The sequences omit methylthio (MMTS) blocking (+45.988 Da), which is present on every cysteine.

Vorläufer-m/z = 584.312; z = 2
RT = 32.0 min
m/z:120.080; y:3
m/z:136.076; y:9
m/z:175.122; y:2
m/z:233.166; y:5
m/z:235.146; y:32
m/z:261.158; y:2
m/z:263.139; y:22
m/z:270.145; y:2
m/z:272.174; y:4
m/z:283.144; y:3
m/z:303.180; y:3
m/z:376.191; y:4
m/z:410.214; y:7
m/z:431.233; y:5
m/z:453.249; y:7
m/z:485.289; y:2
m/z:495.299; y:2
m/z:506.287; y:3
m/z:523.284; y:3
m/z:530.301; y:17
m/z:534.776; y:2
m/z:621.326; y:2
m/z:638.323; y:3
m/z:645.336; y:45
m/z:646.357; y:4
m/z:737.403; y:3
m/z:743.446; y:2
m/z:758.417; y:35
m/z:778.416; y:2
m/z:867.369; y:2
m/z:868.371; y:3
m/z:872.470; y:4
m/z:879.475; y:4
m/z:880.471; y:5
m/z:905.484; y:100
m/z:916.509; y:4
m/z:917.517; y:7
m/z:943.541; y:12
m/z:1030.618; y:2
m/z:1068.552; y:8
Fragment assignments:
- 175.122: y1 +R
- 303.180: y2 +Q
- 431.233: y3 +Q
- 530.301: y4 +V
- 645.336: y5 +D
- 758.417: y6 +I
- 905.484: y7 +F
- 453.249: y7²⁺
- 1068.552: y8 +Y
- 534.776: y8²⁺
- 263.139: b2 +VY
- 410.214: b3 +F
- 523.284: b4 +I
- 638.323: b5 +D
- 737.403: b6 +V
- 235.146: a2
- 495.299: a4
- 233.166: internal FI-CO
- 261.158: internal FI
- 376.191: internal FID
- 120.080: Imm-F
- 136.076: Imm-Y
Rank 1: VYFIDVQQR
Conf.: secure
Modified residues: none | Chemical formula: C54H82N14O15 | Intensity explained: 83% | Backbone bonds with an ion: 8 of 8 | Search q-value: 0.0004 | Taxon: Trypanosoma brucei | Neutral mass: 1166.609 Da | Order not shown by the fragments: none

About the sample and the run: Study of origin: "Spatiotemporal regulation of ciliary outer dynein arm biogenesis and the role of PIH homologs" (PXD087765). Species of origin: Trypanosoma brucei. Recorded for this sample: genotype: PIH1D1 RNAi knockdown. Digestion: trypsin. The mass spectrometer used for acquisition was TripleTOF 5600.